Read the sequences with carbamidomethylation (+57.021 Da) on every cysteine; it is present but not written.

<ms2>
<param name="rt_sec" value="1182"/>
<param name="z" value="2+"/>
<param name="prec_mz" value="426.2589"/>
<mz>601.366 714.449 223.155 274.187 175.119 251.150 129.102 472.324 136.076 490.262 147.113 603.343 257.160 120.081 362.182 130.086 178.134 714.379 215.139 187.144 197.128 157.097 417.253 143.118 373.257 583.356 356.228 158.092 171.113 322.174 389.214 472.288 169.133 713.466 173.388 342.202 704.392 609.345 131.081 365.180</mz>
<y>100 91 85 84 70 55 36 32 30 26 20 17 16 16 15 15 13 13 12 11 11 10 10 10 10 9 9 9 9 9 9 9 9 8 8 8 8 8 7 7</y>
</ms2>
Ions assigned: 158.09: y1-NH3, 175.12: y1, 223.16: a2, 251.15: b2, 257.16: y2-NH3, 274.19: y2, 342.20: internal LEV, 356.23: y3-NH3, 362.18: b3-H2O, 373.26: y3, 417.25: prec-H2O 2+, 472.32: y4, 583.36: y5-H2O, 601.37: y5, 714.45: y6
Likeliest peptide: HLEVVVR
Reliability: 99%
PTMs: none
Formula: C38H66N12O10
Theoretical neutral mass: 850.5025 Da
Order not shown by the fragments: none

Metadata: Sample conditions: organism: human gut microbiota; material: fecal microbes (stool). Proteolysis: trypsin. The peptide ions were fragmented by HCD; the mass spectrometer was Orbitrap Fusion.